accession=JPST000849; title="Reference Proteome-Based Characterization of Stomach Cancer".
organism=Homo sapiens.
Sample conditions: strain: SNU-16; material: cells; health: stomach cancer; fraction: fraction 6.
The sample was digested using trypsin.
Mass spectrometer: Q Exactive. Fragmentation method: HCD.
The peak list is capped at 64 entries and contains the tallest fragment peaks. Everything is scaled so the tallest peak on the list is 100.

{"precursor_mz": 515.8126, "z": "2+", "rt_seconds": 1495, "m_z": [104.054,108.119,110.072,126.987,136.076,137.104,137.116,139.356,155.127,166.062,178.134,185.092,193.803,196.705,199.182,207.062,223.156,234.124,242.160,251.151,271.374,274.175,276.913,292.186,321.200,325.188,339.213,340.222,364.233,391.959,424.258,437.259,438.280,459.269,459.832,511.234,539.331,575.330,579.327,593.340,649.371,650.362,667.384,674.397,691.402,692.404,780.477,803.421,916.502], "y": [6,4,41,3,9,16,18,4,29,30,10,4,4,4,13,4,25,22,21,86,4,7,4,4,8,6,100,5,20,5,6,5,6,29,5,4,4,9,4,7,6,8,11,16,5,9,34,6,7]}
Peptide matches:
#1 LHLQTVPSK[Label:13C(6)15N(2)] - 99%
Theoretical neutral mass: 1029.6062 Da
Error: +4.3 ppm
Bonds covered: 8 of 8
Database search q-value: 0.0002
Source protein: Small ribosomal subunit protein uS3m (MRPS24, Q96EL2)
Location: 153-161
Species: Homo sapiens
Precursor neutral mass: 1029.611 Da
Order taken from the database: none
Peaks accounted for: 110.072 [Imm-H]; 137.116 [y1-18]; 155.127 [y1]; 185.092 [int PS]; 223.156 [a2]; 242.160 [y2]; 251.151 [b2]; 321.200 [y3-18]; 325.188 [y6-18(2+)]; 339.213 [y3]; 364.233 [b3]; 438.280 [y4]; 459.269 [y8(2+)]; 539.331 [y5]; 575.330 [b5-18]; 593.340 [b5]; 649.371 [y6-18]; 650.362 [y6-17]; 667.384 [y6]; 674.397 [b6-18]; 692.404 [b6]; 780.477 [y7]